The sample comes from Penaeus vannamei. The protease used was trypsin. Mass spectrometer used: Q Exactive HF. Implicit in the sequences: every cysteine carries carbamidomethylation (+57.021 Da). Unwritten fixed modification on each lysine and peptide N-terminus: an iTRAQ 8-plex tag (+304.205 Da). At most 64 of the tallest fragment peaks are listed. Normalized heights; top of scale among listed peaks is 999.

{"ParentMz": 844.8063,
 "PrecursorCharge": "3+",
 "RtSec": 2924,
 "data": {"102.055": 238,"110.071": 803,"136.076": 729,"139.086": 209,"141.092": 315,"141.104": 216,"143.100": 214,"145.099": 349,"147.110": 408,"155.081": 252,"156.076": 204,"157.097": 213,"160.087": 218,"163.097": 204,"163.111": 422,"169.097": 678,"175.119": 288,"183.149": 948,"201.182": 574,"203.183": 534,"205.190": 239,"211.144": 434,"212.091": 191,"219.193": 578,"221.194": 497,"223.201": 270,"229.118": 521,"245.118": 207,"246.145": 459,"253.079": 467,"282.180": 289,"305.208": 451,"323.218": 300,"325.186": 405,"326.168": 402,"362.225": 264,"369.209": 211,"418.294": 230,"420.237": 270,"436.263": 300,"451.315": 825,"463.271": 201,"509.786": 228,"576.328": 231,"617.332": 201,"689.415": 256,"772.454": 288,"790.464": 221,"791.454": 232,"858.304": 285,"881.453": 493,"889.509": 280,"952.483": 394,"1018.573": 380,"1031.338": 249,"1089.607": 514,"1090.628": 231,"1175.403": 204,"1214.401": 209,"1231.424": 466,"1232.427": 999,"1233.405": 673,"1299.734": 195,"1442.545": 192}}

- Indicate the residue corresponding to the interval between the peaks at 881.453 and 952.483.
  The gap amounts to 71.030; the matching residue is alanine (A) at residue mass 71.037.

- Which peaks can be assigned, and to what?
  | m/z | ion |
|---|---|
| 102.055 | Imm-E |
| 420.237 | b1 |
| 451.315 | y1 |
| 576.328 | b3 |
| 617.332 | y9++ |
| 689.415 | b4 |
| 772.454 | b5-H2O |
| 790.464 | b5 |
| 881.453 | y5 |
| 952.483 | y6 |
| 1018.573 | b7 |
| 1089.607 | b8 |
| 1299.734 | b10 |

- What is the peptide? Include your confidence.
  #1 DGVLTVEAPLPAIAGN(deam)EEK (0.90)

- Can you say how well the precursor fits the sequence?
  Calculated m/z 844.8054 implies an error of +1.1 ppm.